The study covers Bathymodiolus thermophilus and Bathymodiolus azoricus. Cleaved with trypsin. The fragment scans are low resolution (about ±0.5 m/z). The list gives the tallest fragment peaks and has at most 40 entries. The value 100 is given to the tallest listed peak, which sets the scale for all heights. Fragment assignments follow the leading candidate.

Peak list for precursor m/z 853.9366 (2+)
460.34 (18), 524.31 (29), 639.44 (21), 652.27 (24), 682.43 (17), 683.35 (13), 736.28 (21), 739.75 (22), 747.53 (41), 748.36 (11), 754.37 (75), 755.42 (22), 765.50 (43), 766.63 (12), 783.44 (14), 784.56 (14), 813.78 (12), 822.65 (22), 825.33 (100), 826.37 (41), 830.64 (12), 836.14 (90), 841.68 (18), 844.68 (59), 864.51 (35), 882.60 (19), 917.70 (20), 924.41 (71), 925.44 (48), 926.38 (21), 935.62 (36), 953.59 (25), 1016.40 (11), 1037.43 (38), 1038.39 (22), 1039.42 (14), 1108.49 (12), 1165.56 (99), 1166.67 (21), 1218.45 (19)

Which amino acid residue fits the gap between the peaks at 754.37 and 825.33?
Gap 70.96: alanine (A), residue mass 71.04.

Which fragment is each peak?
754.37 = y6, 825.33 = y7, 924.41 = y8, 1037.43 = y9, 1108.49 = y10, 1165.56 = y11, 783.44 = b8, 882.60 = b9, 953.59 = b10, 736.28 = y6-H2O, 765.50 = b8-H2O, 864.51 = b9-H2O, 524.31 = y4 or b5-H2O, 844.68 = precursor-H2O 2+, 755.42 = y6 13C, 766.63 = b8-H2O 13C, 826.37 = y7 13C, 925.44 = y8 13C, 1038.39 = y9 13C, 1166.67 = y11 13C

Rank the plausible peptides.
EVLTVGALVADDTTM[Oxidation]R (0.99)

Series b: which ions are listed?
b8, b9 and b10.